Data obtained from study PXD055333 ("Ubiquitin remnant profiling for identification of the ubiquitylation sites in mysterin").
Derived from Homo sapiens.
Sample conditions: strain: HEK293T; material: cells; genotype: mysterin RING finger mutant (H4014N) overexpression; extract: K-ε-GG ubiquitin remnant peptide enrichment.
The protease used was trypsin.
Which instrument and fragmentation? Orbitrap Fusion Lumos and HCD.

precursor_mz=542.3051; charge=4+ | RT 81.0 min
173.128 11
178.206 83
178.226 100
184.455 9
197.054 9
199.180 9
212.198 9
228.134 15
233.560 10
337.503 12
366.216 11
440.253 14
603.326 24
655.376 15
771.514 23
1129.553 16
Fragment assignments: 603.326 = y4, 1129.553 = y9, 228.134 = b2 +IN, 655.376 = b6
Match: INISQVIAVVGQQNVEGK[GG]R 0.60
Observed mass: 2165.191 Da